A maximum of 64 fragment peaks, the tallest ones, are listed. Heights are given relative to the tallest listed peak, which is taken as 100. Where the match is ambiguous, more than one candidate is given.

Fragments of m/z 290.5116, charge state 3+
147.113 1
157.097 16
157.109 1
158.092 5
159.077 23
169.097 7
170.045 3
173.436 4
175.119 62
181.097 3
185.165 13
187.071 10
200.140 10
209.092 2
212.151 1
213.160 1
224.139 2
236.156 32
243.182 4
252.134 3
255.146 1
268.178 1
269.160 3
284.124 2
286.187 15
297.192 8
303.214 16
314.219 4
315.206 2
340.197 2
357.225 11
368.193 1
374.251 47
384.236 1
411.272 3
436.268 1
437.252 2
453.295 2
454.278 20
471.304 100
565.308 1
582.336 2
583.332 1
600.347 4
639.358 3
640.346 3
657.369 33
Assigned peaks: [(175.119, "y1"), (303.214, "y2"), (374.251, "y3"), (471.304, "y4"), (236.156, "y4++"), (600.347, "y5"), (657.369, "y6"), (213.160, "b2"), (157.109, "y1-H2O"), (158.092, "y1-NH3"), (286.187, "y2-NH3"), (357.225, "y3-NH3"), (453.295, "y4-H2O"), (454.278, "y4-NH3"), (582.336, "y5-H2O"), (639.358, "y6-H2O"), (640.346, "y6-NH3"), (185.165, "a2"), (157.097, "int VG"), (159.077, "int GE-CO"), (169.097, "int PA"), (187.071, "int GE"), (200.140, "int AK"), (284.124, "int GEP"), (297.192, "int PAK")]
Peptide: IVGEPAKR
Posterior probability: 99%
Close rivals: none found
Elemental formula: C38H68N12O11; Monoisotopic mass: 868.5131 Da; Share of listed intensity explained: 90%; Bond coverage: 6 of 7; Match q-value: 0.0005; Protein: Chaperone protein DnaK (dnaK, Q182E8); Protein positions: 49-56; Order not fixed by the main ion series: I1-V2

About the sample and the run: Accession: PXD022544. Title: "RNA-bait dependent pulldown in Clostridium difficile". Origin (species): Clostridioides difficile 630. Protease for the digest: trypsin. Precursors were fragmented using HCD; instrument: Orbitrap Fusion.